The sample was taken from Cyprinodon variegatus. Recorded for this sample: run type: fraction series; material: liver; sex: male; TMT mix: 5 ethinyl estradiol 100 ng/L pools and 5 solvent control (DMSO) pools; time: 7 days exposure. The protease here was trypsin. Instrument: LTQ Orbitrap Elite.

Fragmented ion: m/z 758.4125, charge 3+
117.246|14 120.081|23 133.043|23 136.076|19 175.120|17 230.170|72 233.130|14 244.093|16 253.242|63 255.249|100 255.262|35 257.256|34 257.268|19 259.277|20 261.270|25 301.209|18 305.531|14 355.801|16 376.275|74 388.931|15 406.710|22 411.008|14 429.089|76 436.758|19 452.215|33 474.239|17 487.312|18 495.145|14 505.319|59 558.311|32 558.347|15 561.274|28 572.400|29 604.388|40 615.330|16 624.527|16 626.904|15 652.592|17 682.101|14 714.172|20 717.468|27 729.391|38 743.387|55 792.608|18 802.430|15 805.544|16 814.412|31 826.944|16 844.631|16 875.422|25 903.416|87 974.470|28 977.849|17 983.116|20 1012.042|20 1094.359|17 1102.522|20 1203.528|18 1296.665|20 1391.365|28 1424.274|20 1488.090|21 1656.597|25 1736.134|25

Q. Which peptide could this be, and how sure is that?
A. [TMT6plex]-AQEGQC[Carbamidomethyl]PLSLQDLVEK[TMT6plex]
Probability: 0.99

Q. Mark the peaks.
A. 133.043 -> imm C(cam) | 230.170 -> whole tag | 301.209 -> b1 | 376.275 -> y1 | 487.312 -> y2-H2O | 505.319 -> y2 | 558.311 -> b3 | 604.388 -> y3 | 615.330 -> b4 | 717.468 -> y4 | 743.387 -> b5 | 875.422 -> a6 | 903.416 -> b6 | 1296.665 -> b10-NH3
Another precursor seems to contribute: [TMT6plex]-EDSPVGPFLQNMPSEQIR, charge 3, m/z 758.39; its peaks: 175.120 -> y1 | 474.239 -> b2 | 561.274 -> b3 | 729.391 -> y6 | 814.412 -> b6 | 974.470 -> y8